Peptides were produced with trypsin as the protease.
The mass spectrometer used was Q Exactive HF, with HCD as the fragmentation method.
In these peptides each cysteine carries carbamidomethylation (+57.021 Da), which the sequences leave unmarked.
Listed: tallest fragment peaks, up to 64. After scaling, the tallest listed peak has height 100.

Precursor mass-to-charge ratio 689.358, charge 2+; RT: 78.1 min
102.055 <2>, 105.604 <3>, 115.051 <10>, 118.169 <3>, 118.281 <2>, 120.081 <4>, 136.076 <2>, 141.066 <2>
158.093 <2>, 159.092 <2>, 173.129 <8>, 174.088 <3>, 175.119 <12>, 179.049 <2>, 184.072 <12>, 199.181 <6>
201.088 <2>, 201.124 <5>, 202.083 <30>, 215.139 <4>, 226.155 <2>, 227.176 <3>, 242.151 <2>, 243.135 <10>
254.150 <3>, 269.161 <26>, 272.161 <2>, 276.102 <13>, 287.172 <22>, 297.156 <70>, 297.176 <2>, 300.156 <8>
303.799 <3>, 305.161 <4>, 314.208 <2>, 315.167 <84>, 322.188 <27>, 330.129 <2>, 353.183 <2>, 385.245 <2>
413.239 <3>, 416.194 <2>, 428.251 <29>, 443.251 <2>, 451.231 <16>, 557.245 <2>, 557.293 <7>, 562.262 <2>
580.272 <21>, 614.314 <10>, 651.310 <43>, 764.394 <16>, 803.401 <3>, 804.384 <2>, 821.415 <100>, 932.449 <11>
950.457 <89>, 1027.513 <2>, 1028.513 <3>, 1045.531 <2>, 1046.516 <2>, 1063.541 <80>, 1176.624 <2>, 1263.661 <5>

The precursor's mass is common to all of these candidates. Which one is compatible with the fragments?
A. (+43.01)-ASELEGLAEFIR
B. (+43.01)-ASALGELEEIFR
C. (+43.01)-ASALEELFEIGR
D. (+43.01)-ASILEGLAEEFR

Choice D, (+43.01)-ASILEGLAEEFR. How many b and y ions does each candidate match? 5 for A, 6 for B, 5 for C and 17 for D.

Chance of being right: 90%
Annotated peaks: 821.42 -> y7 | 950.46 -> y8 | 315.17 -> b3 | 1063.54 -> y9 | 297.16 -> b3-H2O | 651.31 -> y5 | 202.08 -> b2 | 428.25 -> b4 | 322.19 -> y2 | 287.17 -> a3 | 580.27 -> y4 | 451.23 -> y3 | 764.39 -> y6 | 175.12 -> y1 | 184.07 -> b2-H2O | 932.45 -> y8-H2O | 614.31 -> b6 | 115.05 -> b1 | 243.14 -> int(LE) | 300.16 -> int(LEG) | 173.13 -> int(SI-CO) | 557.29 -> b5 | 199.18 -> int(IL-CO) | 201.12 -> int(SI) | 1263.66 -> y11 | 120.08 -> immonium F | 305.16 -> y2-NH3 | 215.14 -> int(LE-CO) | 227.18 -> int(IL) | 413.24 -> int(ILEG) | 803.40 -> y7-H2O | 174.09 -> a2 | 1045.53 -> y9-H2O | 1176.62 -> y10 | 158.09 -> y1-NH3 | 201.09 -> int(AE) | 330.13 -> int(AEE) | 314.21 -> int(SIL) | 443.25 -> int(SILE) | 102.06 -> immonium E | 562.26 -> y4-H2O | 242.15 -> int(GLA) | 804.38 -> y7-NH3 | 1046.52 -> y9-NH3